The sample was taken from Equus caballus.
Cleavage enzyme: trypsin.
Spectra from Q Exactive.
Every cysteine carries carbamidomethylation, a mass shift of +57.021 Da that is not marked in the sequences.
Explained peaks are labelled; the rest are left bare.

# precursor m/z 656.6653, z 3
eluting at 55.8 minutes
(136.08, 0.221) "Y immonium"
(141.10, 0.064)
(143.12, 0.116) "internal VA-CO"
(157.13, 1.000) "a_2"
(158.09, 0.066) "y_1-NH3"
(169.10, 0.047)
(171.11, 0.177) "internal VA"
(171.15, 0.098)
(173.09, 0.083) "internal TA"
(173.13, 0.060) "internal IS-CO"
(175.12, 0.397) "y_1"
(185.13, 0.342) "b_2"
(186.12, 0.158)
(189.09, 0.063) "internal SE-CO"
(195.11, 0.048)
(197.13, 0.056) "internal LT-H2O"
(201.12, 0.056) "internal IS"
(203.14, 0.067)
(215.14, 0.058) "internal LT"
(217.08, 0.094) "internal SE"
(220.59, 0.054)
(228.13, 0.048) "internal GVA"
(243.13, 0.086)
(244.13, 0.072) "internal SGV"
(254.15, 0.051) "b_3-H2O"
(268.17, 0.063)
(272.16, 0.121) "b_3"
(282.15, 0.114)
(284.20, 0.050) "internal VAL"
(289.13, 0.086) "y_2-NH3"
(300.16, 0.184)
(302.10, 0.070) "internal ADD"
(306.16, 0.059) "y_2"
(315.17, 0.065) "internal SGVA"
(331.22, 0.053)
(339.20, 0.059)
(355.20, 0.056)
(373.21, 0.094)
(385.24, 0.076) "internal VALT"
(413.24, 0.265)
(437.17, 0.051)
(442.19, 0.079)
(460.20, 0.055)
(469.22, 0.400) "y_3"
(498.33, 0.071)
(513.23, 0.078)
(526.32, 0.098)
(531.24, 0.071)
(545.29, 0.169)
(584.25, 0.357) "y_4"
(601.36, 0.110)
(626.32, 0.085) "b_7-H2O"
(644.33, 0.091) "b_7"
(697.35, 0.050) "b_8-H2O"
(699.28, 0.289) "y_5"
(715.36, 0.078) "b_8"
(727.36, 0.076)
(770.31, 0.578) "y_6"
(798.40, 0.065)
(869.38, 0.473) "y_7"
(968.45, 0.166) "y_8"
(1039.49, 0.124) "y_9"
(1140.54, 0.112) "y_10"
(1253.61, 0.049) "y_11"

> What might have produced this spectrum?
- AISESGVALTAVVADDYMR	0.99

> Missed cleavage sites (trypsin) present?
It has none.

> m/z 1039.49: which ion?
m/z 1039.49 is assigned as y_9, that is, the last 9 residues (AVVADDYMR), charge 1+.